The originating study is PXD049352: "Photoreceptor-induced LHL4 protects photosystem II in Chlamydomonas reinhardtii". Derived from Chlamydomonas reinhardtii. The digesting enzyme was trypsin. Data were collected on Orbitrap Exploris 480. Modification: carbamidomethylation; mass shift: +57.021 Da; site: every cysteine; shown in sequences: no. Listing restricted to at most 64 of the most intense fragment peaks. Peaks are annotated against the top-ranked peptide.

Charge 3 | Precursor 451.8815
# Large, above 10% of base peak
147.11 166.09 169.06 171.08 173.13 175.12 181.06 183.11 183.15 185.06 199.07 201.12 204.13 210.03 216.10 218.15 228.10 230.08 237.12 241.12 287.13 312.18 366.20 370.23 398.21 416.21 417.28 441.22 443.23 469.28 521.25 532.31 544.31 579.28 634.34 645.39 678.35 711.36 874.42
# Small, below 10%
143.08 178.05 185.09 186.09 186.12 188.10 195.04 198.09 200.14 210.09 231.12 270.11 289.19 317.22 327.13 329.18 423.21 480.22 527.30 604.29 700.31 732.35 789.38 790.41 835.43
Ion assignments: y1 +R at 175.12, y2 +H at 312.18, y3 +E at 441.22, y6 +GNV at 711.36, y7 +Y at 874.42, b2 +DN at 230.08, b4 +LH at 480.22, b6 +YG at 700.31, y3-H2O at 423.21
Shortlist:
- DNLHYGNVEHR (very high, 99%)
Molecular formula: C57H84N20O19; Precursor error: +0.4 ppm; Matched intensity: 15%; Backbone bonds with an ion: 7 of 10; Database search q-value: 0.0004